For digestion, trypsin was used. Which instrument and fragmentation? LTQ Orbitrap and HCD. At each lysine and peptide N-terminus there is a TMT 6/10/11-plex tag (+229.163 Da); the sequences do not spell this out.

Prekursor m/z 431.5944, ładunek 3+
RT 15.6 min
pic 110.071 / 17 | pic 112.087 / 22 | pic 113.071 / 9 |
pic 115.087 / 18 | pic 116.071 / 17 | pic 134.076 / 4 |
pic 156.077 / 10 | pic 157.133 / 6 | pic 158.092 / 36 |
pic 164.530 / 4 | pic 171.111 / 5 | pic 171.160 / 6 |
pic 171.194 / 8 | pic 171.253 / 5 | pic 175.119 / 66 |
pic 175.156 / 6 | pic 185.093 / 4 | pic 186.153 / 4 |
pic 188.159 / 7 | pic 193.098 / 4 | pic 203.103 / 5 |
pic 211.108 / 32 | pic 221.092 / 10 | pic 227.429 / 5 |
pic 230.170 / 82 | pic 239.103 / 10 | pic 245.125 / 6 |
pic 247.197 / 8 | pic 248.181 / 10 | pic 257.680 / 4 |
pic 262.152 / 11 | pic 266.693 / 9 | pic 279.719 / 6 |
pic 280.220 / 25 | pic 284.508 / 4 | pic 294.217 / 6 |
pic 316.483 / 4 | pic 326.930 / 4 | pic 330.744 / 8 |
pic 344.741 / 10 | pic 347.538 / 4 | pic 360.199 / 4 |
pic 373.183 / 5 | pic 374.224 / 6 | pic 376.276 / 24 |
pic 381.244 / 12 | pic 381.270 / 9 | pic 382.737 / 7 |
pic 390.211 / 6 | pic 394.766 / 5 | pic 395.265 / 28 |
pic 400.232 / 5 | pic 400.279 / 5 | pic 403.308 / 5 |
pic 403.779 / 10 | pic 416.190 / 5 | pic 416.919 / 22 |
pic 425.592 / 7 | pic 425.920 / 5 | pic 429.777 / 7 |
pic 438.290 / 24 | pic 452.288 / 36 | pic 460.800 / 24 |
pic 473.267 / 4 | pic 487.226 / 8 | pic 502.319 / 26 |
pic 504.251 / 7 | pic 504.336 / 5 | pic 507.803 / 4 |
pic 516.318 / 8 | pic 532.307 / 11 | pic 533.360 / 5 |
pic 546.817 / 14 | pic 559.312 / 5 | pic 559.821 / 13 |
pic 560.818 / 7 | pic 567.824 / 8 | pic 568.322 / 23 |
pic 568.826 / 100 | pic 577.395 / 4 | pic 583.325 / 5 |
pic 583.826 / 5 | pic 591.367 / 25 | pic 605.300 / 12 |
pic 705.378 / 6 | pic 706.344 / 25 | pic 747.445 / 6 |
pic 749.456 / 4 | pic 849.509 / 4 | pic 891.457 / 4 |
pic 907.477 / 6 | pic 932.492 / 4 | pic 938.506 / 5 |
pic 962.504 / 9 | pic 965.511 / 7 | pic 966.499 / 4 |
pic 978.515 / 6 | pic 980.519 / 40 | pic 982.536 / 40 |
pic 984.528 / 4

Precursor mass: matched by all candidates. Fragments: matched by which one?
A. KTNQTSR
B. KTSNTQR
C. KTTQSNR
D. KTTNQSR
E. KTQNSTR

Selected: D, KTTNQSR.

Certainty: near certain
Peaks accounted for:
y1 +R	175.119
y2 +S	262.152
y3 +Q	390.211
y4 +N	504.251
y5 +T	605.300
y6 +T	706.344
b1^2+ +K	294.217
b2^2+ +T	344.741
b3^2+ +T	395.265
b4^2+ +N	452.288
b5^2+ +Q	516.318
y1-NH3	158.092
y2-NH3	245.125
y3-NH3	373.183
y4-NH3	487.226
b5-NH3^2+	507.803
prec-H2O^3+	425.592
prec-NH3^3+	425.920
imm R-NH3	112.087
whole tag	230.170